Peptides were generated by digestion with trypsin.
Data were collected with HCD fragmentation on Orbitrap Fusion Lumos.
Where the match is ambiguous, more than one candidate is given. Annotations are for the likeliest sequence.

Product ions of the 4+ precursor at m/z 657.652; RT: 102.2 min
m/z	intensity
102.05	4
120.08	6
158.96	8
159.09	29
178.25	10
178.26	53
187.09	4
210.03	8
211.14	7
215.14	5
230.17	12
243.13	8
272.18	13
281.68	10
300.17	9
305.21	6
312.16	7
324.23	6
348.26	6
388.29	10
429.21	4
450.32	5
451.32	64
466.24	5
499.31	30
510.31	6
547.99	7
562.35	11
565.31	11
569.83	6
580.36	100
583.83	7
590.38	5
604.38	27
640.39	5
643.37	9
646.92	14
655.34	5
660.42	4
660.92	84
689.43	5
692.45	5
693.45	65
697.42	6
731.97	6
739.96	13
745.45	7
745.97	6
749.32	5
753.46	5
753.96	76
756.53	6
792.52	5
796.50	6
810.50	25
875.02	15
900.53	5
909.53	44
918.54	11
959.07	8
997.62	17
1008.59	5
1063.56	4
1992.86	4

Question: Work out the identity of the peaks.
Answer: 451.32 is y1 +K[+304.2071]; 580.36 is y2 +E; 693.45 is y3 +I; 792.52 is y4 +V; 1008.59 is y6 +ES; 466.24 is b4; 565.31 is b5 +V; 997.62 is b6 +K[+304.2071]; 499.31 is b6^2; 604.38 is b8^2 +PL; 660.92 is b9^2 +I; 753.96 is b10^2 +W; 810.50 is b11^2 +I; 875.02 is b12^2 +E; 918.54 is b13^2 +S; 562.35 is y2-H2O; 281.68 is y2-H2O^2; 312.16 is b3-NH3; 745.45 is b10-NH3^2; 909.53 is b13-H2O^2; 959.07 is b14-H2O^2; 211.14 is internal PL; 215.14 is internal IE-CO; 243.13 is internal IE; 272.18 is internal IW-CO; 300.17 is internal IW; 324.23 is internal PLI; 429.21 is internal WIE; 510.31 is internal PLIW; 756.53 is internal K[+304.2071]PLI; 102.05 is E immonium; 159.09 is W immonium; 305.21 is intact tag

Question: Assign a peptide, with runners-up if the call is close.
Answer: LNTHVK[+304.2071]PLIWIESVIEK[+304.2071] (0.99)

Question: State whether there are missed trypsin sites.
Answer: None present.

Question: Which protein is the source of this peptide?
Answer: AP-1 complex subunit mu-1 (Ap1m1, P35585), residues 269 to 285.

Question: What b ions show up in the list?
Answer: b4, b5, b6, b8, b9, b10, b11, b12 and b13.